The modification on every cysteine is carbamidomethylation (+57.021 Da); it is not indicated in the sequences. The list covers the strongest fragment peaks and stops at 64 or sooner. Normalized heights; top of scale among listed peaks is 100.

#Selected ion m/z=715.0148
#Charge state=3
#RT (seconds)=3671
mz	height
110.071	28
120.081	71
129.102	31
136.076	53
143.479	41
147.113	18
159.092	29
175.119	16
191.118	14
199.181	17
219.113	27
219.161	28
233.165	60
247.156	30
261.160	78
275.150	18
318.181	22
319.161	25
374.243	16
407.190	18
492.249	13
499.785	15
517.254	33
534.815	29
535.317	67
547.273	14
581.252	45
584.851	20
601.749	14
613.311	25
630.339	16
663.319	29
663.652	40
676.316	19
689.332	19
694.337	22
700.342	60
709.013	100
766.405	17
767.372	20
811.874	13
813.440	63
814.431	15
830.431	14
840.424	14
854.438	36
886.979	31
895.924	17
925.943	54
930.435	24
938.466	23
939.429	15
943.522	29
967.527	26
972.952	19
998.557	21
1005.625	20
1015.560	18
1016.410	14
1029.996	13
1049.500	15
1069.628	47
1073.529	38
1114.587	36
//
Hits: {"[Acetyl]-IHGDLESYIFLHELDGDK": "40%", "anything else": "60%"}
Identified fragments:
precursor-H2O+++ 709.01
imm(F) 120.08
y16++ 925.94
imm(Y) 136.08
y17+++ M+1 663.65
y9+ 1073.53
y1-H2O+ 129.10
y17+++ 663.32
imm(H) 110.07
y3+ 319.16
y6+ 676.32
b6-H2O+ 689.33
y7++ 407.19
y1+ 147.11
b2-H2O+ 275.15
internal-IFL 374.24
b8-H2O+ 939.43
y5+ 547.27

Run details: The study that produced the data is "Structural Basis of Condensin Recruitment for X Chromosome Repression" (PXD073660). The sample was sourced from Caenorhabditis elegans. Sample conditions: treatment: BS3 cross-linking; dose: 0.5 mM BS3; extract: in-gel trypsin digest of cross-linked bands. The sample was digested using trypsin. MS instrument: Orbitrap Ascend.